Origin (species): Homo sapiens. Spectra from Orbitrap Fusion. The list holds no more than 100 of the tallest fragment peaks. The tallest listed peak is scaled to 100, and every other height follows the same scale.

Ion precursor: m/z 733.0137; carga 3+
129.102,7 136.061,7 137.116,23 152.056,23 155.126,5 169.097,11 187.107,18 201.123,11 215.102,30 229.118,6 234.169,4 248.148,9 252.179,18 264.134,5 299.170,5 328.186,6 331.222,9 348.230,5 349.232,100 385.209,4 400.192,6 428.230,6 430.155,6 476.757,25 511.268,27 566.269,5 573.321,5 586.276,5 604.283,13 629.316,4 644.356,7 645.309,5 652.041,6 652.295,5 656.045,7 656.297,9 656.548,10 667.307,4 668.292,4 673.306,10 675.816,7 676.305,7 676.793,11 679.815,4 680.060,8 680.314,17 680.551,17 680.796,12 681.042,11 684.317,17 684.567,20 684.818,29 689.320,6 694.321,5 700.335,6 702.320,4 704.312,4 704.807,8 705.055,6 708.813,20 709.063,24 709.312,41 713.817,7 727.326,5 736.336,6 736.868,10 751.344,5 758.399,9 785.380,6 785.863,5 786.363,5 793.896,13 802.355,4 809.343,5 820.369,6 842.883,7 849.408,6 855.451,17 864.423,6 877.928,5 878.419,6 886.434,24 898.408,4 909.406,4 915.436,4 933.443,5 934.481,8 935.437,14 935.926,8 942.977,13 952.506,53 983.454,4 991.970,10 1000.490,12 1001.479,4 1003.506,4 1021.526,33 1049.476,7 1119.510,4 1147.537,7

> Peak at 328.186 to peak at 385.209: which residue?
The step is 57.023; glycine (G) has residue mass 57.021 and matches it.

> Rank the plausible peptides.
VDLGQNGEEK(+8.01)S(+79.97)PPNASHPPK(+8.01)
Reliability: 0.99

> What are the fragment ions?
- 137.116: y1-18
- 155.126: y1
- 187.107: a2
- 201.123: int(DL-28)
- 215.102: b2
- 229.118: int(DL)
- 234.169: y2-18
- 252.179: y2
- 299.170: int(LGQ)
- 328.186: b3
- 331.222: y3-18
- 349.232: y3
- 385.209: b4
- 428.230: y8^2
- 430.155: int(NGEE)
- 476.757: y9^2
- 511.268: y10-98^2
- 573.321: y5
- 604.283: int(PPNASH)
- 644.356: y6
- 667.307: b7-17
- 736.868: y14-98^2
- 758.399: y7
- 785.863: y14^2
- 786.363: y14^2 13C
- 793.896: y15-98^2
- 842.883: y15^2
- 855.451: y8
- 886.434: y17-98^2
- 898.408: y16-17^2
- 942.977: y18-98^2
- 952.506: y9
- 983.454: y18-17^2
- 991.970: y18^2
- 1000.490: y19-98^2
- 1021.526: y10-98
- 1049.476: y19^2
- 1119.510: y10
- 1147.537: b11-98